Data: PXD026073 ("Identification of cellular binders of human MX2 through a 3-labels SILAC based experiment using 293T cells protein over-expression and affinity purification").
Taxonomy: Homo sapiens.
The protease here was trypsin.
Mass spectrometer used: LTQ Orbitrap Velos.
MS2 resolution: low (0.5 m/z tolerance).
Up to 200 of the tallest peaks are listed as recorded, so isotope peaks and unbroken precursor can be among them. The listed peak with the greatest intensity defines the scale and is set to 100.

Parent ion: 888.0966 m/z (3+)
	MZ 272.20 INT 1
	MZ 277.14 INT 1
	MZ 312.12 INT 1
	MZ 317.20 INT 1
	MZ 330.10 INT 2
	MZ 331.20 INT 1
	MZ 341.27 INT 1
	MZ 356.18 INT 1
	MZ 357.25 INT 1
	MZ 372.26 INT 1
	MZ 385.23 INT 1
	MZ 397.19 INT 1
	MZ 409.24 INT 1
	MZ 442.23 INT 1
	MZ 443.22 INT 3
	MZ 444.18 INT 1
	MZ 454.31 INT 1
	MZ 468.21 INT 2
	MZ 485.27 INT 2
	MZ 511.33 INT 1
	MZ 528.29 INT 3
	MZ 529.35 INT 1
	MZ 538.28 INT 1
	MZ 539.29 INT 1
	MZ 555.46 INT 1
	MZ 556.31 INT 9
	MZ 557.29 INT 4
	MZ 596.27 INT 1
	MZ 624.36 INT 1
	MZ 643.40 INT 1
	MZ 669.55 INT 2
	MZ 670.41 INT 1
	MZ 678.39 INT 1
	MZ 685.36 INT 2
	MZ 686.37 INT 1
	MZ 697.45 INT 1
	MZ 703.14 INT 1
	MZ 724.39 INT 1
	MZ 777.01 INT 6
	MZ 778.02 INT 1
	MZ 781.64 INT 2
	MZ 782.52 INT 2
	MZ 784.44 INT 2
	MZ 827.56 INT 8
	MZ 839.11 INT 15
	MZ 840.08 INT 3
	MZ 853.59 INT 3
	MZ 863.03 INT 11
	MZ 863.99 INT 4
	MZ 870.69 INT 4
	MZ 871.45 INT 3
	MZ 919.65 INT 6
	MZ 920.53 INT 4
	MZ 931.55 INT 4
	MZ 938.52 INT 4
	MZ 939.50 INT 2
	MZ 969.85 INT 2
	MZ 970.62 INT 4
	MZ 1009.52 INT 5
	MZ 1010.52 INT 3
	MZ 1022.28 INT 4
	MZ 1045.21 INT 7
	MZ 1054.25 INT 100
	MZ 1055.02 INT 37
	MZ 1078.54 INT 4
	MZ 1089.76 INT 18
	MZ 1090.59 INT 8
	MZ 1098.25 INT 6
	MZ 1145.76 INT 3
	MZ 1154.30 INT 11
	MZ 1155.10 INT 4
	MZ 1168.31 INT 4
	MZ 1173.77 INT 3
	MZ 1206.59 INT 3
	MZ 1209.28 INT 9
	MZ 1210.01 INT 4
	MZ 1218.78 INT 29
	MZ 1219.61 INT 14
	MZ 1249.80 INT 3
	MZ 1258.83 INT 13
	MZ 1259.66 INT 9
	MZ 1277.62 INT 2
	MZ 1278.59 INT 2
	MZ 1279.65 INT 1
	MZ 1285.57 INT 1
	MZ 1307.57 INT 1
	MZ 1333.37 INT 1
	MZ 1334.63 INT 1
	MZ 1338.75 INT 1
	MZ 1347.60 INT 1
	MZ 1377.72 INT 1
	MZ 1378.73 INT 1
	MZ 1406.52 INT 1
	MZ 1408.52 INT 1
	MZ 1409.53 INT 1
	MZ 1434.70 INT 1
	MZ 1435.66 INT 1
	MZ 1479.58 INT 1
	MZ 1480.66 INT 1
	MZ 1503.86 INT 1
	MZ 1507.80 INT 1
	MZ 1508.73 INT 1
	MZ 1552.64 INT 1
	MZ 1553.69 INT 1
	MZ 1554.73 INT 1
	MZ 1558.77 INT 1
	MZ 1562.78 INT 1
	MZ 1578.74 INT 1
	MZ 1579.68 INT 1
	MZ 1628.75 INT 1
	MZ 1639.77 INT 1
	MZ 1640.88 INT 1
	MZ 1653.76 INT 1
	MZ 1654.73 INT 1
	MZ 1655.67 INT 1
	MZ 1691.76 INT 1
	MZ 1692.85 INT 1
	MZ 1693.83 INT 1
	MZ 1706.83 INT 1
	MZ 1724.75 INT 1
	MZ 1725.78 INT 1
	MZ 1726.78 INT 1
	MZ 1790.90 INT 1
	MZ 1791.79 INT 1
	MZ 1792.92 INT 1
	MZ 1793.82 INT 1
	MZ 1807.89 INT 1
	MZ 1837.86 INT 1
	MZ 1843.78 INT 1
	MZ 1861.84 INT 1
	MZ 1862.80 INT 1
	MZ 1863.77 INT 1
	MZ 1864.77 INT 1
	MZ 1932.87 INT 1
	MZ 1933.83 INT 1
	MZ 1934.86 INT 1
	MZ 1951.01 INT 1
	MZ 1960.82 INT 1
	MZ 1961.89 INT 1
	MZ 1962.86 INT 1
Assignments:
mz,ion
777.01,y13 2+
863.03,y15 2+
919.65,y16 2+
1054.25,y19 2+
1089.76,y20 2+
1154.30,y21 2+
1218.78,y22 2+
485.27,b4
556.31,b5
938.52,b9
1098.25,b20 2+
1173.77,b21 2+
1209.28,b22 2+
1258.83,b23 2+
1045.21,y19-H2O 2+
1249.80,b23-H2O 2+
528.29,a5
557.29,b5 iso1
939.50,b9 iso1
Call: IIEEAPATIATPAVFEHM(ox)EQC(triox)AVK
P(correct): 0.85
Not ruled out: none
PTMs: oxidation on M18 and trioxidation on C21; Chemical formula: C115H184N28O40S2; Calculated mass: 2661.2666 Da; Share of listed intensity explained: 52%